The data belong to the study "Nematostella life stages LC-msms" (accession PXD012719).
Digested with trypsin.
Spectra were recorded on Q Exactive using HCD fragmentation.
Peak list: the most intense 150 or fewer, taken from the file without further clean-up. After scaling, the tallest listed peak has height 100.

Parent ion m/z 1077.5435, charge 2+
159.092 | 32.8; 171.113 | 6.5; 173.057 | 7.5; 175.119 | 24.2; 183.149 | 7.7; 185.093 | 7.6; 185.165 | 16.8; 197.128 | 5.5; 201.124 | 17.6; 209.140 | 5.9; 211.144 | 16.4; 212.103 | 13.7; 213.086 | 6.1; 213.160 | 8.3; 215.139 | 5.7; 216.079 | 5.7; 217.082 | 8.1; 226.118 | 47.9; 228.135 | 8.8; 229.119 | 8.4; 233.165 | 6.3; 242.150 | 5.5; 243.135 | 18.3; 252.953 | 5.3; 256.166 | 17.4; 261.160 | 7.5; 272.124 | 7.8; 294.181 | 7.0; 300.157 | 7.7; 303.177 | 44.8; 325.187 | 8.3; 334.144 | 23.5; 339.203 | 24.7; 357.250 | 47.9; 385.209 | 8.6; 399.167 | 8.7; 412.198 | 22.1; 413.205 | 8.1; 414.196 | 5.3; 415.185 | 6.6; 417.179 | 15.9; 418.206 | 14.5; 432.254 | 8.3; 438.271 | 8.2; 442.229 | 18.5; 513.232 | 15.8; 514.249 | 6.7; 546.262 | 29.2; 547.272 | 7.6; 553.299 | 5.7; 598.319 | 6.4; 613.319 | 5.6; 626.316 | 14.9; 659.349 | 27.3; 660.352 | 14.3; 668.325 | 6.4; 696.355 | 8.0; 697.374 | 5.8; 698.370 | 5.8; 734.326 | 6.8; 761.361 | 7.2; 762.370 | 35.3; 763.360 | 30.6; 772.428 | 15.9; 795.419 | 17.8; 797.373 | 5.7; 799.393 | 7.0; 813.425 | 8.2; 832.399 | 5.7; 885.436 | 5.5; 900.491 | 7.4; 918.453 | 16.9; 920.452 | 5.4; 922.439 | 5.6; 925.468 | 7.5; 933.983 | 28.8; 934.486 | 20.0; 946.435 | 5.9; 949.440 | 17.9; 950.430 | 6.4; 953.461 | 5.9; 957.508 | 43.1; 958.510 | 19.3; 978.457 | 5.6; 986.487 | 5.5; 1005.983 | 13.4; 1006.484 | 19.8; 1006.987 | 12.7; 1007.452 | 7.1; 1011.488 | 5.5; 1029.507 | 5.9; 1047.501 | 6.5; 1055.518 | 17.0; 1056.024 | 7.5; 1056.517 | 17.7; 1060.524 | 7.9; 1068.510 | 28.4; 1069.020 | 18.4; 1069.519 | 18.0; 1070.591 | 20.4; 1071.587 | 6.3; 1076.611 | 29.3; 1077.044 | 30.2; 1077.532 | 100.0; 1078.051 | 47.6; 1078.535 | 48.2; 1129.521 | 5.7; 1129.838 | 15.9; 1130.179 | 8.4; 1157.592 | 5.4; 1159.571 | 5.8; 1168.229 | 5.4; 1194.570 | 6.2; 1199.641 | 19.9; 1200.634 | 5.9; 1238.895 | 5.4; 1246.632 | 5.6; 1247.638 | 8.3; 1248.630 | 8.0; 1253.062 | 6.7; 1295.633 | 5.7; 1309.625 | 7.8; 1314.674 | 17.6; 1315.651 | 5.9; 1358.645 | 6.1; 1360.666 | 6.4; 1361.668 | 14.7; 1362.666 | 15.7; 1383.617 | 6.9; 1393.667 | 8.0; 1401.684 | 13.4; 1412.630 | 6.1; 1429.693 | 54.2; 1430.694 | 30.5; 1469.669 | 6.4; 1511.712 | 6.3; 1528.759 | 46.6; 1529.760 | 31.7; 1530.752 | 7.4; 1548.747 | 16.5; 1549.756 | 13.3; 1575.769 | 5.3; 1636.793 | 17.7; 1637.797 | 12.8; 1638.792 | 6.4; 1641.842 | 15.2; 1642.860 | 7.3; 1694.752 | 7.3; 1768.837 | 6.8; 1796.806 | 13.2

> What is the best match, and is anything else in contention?
1) TDAPQIVDDELGQILQDQR [0.90]

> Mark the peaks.
y1: 175.12
b2: 217.08
ELG internal: 300.16
y2: 303.18
PQI internal: 339.20
DELG internal: 415.19
y3: 418.21
PQIV internal: 438.27
b5: 513.23
y4: 546.26
PQIVD internal: 553.30
a6: 598.32
b6: 626.32
y5: 659.35
y5 iso1: 660.35
PQIVDD internal: 668.33
y6: 772.43
y7: 900.49
y16-NH3^2: 925.47
y16^2: 933.98
y16^2 iso1: 934.49
y8: 957.51
y8 iso1: 958.51
y9: 1070.59
y9 iso1: 1071.59
p^2: 1077.53
y10: 1199.64
y10 iso1: 1200.63
y11: 1314.67
y12: 1429.69
y12 iso1: 1430.69
y13: 1528.76
y13 iso1: 1529.76
y13 iso2: 1530.75
y14: 1641.84

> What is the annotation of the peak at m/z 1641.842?
m/z 1641.842 corresponds to y14, i.e. the last 14 residues (IVDDELGQILQDQR), charge 1+.

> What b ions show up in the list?
b2, b5 and b6.